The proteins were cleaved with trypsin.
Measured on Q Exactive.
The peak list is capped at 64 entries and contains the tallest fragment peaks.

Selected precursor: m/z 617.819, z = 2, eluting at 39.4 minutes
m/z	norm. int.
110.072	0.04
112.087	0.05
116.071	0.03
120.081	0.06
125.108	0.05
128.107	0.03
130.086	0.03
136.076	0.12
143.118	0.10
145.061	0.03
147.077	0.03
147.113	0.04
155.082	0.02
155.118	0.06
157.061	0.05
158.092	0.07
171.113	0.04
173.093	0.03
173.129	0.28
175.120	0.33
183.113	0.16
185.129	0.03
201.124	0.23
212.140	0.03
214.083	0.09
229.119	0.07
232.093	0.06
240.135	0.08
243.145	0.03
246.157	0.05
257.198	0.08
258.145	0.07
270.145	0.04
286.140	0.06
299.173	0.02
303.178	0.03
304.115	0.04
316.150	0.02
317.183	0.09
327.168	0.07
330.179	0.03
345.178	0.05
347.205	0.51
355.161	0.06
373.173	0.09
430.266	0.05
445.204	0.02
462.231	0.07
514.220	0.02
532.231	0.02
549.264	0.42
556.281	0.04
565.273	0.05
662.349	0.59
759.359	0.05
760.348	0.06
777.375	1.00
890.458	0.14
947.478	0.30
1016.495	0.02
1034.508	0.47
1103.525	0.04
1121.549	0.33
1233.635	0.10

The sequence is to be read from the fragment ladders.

Neutral precursor mass: 1233.623 Da, from m/z 617.819 at charge 2+.

y series, read from the C-terminus, beginning at water plus a proton (19.018):
y1 175.120: +156.102 = R
y2 246.157: +71.037 = A
y3 347.205: +101.048 = T
y4 462.231: +115.026 = D
y5 549.264: +87.033 = S
y6 662.349: +113.085 = L/I
y7 777.375: +115.026 = D
y8 890.458: +113.083 = L/I
y9 947.478: +57.020 = G
y10 1034.508: +87.030 = S
y11 1121.549: +87.041 = S
End of the y ladder to MH+: 113.08 = L/I

b series | from N-terminus | start H+ (1.007):
b2 201.124: +200.117 = maybe L/I + S, or T + V; order not shown
b4 345.178: +144.054 = maybe G + S; order not shown

Match = LSSGIDLSDTAR, mass (calc.) = 1233.620 Da. Caveat: nothing in these steps tells L from I.

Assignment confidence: very strong, 99%
Fragment annotation: 112.087: imm R-17, 143.118: internal GI-28, 145.061: internal SG, 155.082: internal TA-18, 158.092: y(1)-17, 171.113: internal GI, 173.093: internal TA, 173.129: a(2), 175.120: y(1), 183.113: b(2)-18, 201.124: b(2), 214.083: internal SSG-18, 229.119: internal ID, 232.093: internal SSG, 240.135: internal SGI-18, 246.157: y(2), 258.145: internal SGI, 270.145: b(3)-18, 286.140: internal GID, 304.115: internal SDT, 316.150: internal DLS, 317.183: a(4), 327.168: b(4)-18, 330.179: y(3)-17, 345.178: b(4), 347.205: y(3), 373.173: internal SGID, 445.204: y(4)-17, 462.231: y(4), 549.264: y(5), 662.349: y(6), 759.359: y(7)-18, 760.348: y(7)-17, 777.375: y(7), 890.458: y(8), 947.478: y(9), 1016.495: y(10)-18, 1034.508: y(10), 1103.525: y(11)-18, 1121.549: y(11)